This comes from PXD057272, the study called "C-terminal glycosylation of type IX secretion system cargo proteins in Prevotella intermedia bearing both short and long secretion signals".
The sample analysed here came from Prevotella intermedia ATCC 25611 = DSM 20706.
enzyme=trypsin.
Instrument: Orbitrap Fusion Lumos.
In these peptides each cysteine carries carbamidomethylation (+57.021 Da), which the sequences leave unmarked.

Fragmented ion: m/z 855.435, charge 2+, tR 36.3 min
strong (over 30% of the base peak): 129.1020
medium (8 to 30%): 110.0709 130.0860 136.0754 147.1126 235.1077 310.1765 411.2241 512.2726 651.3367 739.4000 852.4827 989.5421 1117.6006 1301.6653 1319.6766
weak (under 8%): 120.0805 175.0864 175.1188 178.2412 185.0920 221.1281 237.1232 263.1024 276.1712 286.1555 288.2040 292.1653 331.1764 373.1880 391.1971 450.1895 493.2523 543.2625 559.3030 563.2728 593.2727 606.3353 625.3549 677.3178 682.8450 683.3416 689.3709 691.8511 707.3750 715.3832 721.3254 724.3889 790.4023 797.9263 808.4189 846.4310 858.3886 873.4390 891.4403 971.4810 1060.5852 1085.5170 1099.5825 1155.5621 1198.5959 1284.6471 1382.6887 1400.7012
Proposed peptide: DFKW(+15.99)GAHLNLTTYK, 0.90
Modified residues: oxidation on W4
Intensity explained: 82%
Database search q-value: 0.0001
Precursor neutral mass: 1708.855 Da
Residues whose order the peaks leave open: none
Assigned peaks:
  110.0709 Imm-H
  120.0805 Imm-F
  129.1020 y1-H2O
  130.0860 y1-NH3
  136.0754 Imm-Y
  147.1126 y1
  235.1077 a2
  263.1024 b2
  276.1712 FK internal
  292.1653 y2-H2O
  310.1765 y2
  331.1764 KW(+15.99) internal
  373.1880 b3-H2O
  391.1971 b3
  411.2241 y3
  512.2726 y4
  543.2625 b9++
  559.3030 y10++
  593.2727 b4
  625.3549 y5
  651.3367 y11-H2O++
  691.8511 b12-H2O++
  715.3832 y12-H2O++
  721.3254 b6
  724.3889 y12++
  739.4000 y6
  797.9263 y13++
  846.4310 parent-H2O++
  852.4827 y7
  858.3886 b7
  971.4810 b8
  989.5421 y8
  1060.5852 y9
  1085.5170 b9
  1099.5825 y10-H2O
  1117.6006 y10
  1198.5959 b10
  1301.6653 y11-H2O
  1319.6766 y11
  1382.6887 b12-H2O
  1400.7012 b12